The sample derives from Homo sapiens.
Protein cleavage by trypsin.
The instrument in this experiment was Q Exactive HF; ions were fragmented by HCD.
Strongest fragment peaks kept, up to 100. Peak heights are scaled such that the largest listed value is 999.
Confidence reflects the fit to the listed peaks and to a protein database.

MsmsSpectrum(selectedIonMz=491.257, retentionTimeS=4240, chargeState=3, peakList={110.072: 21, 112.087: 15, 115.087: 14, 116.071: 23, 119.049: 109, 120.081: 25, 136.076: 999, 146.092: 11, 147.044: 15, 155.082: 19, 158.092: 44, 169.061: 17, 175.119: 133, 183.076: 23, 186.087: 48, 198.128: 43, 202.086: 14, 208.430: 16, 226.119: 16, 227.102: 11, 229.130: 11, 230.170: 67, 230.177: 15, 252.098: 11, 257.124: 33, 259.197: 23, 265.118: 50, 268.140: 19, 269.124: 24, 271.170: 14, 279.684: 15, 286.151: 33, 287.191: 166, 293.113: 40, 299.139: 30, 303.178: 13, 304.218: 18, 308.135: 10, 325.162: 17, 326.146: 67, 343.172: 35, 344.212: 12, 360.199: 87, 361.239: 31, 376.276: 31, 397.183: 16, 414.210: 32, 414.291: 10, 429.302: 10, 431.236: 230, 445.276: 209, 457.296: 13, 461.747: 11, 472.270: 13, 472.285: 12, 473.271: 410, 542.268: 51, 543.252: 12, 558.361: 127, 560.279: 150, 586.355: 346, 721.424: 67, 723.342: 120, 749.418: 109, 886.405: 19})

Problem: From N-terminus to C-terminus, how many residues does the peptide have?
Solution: The peptide is 10 residues long.

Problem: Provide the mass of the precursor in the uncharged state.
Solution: From (m/z − 1.00728) × 3 we get 1470.749 Da.

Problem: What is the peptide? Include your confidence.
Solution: [TMT6plex]-GWLYYEAGQR (99%)

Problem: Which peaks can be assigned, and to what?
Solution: 112.09 = R-NH3 immonium | 136.08 = Y immonium | 158.09 = y1-NH3 | 175.12 = y1 | 186.09 = internal GQ | 230.17 = whole tag | 257.12 = internal AGQ | 259.20 = a1 | 265.12 = internal YE-CO | 286.15 = y2-NH3 | 287.19 = b1 | 293.11 = internal YE | 303.18 = y2 | 343.17 = y3-NH3 | 360.20 = y3 | 414.21 = y4-NH3 | 431.24 = y4 | 445.28 = a2 | 473.27 = b2 | 542.27 = y5-H2O | 543.25 = y5-NH3 | 558.36 = a3 | 560.28 = y5 | 586.36 = b3 | 721.42 = a4 | 723.34 = y6 | 749.42 = b4 | 886.41 = y7

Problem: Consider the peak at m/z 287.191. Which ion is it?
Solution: The ion observed at m/z 287.191 is b1. It represents the first residue (G), charge 1+.

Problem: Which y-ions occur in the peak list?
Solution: y1, y2, y3, y4, y5, y6 and y7.

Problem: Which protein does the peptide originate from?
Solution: Plectin (PLEC, Q15149), residues 4514 to 4523.

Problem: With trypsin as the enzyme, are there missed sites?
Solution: Zero.